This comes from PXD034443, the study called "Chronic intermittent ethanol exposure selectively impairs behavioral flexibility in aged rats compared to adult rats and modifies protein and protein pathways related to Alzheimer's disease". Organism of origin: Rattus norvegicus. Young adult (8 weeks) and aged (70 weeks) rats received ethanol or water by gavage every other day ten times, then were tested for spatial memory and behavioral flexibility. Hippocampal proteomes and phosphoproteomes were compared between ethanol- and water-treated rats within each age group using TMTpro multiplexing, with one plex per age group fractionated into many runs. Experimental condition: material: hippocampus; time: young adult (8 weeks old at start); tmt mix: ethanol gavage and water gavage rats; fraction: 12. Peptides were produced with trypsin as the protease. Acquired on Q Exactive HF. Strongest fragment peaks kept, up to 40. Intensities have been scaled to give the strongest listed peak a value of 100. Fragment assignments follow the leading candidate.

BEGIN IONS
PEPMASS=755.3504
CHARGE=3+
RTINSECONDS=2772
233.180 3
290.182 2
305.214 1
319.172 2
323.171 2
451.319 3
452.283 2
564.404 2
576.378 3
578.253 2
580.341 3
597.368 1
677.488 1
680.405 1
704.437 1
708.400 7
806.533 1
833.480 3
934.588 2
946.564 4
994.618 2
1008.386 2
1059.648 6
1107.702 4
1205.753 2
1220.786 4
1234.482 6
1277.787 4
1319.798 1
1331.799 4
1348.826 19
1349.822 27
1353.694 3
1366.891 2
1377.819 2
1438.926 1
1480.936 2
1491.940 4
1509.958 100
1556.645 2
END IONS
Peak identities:
  319.17 y3 +GSR
  578.25 y6 +GSD
  1008.39 y10
  1234.48 y12 +PE
  1556.65 y15 +PPQ
  452.28 b1 +(+304.21)-F
  580.34 b2 +Q
  708.40 b3 +Q
  680.41 a3
  305.21 intact tag
Top candidate: (+304.21)-FQQPPQPEGEEDGSDGSR
Match confidence: 90%
Modified residues: a TMTpro tag on the N-terminus
Elemental formula: C88[13C]7H143N25[15N]2O37
Precursor error: -0.9 ppm
Matched intensity: 12%
Backbone bonds with an ion: 7 of 17
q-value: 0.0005
Taxon: Rattus norvegicus
Observed mass: 2263.029 Da